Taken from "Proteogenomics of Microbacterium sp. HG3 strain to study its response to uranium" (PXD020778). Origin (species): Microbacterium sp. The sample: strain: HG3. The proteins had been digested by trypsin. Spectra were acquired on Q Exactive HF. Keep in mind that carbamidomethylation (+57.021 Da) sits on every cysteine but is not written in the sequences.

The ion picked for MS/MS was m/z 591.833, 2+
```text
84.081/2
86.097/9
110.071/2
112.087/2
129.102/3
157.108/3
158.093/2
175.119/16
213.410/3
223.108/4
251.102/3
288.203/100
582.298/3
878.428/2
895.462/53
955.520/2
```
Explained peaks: y1 +R 175.119 | y2 +I 288.203 | y9 955.520 | b6 582.298 | b9 +VVD 895.462 | y1-H2O 157.108 | y1-NH3 158.093 | b9-NH3 878.428 | imm(L/I) 86.097 | imm(R-NH3) 112.087
Candidate sequences:
#1 RAPGAEVVDIR (90%)
Modified residues: none; Chemical formula: C50H87N17O16; Monoisotopic mass: 1181.6517 Da; Intensity explained: 92%; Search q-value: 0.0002; Residues the ladder does not order: R1-A2, P3-E6, V7-D9